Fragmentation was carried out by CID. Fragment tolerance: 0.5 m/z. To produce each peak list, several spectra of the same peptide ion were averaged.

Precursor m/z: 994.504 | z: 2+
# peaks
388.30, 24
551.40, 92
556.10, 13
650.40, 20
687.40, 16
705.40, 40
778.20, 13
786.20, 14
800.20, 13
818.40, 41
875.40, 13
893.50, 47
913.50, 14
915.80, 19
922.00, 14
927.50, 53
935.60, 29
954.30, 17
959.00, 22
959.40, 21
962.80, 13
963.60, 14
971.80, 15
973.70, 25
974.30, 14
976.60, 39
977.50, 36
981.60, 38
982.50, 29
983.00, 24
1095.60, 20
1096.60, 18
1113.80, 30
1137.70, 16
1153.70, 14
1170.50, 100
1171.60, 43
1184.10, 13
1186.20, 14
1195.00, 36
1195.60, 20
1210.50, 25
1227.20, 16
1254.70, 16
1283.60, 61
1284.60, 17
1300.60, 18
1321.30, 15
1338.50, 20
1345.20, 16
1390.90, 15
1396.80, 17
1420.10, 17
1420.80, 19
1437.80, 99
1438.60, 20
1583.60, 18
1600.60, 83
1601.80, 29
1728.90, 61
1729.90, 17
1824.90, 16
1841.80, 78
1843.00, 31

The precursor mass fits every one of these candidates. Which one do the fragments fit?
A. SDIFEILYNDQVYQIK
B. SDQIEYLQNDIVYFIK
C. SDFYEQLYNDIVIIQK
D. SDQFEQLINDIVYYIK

A, which is SDIFEILYNDQVYQIK.

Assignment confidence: 0.99
What each peak is: 388.30 -> y3; 551.40 -> y4; 650.40 -> y5; 687.40 -> b6-H2O; 705.40 -> b6; 818.40 -> b7; 875.40 -> y7-H2O; 893.50 -> y7; 963.60 -> b8-H2O; 981.60 -> b8; 982.50 -> b8+i; 1095.60 -> b9; 1170.50 -> y9; 1171.60 -> y9+i; 1210.50 -> b10; 1283.60 -> y10; 1284.60 -> y10+i; 1338.50 -> b11; 1396.80 -> y11; 1420.80 -> b12-NH3; 1437.80 -> b12; 1600.60 -> b13; 1728.90 -> b14; 1729.90 -> b14+i; 1824.90 -> b15-NH3; 1841.80 -> b15; 1843.00 -> b15+i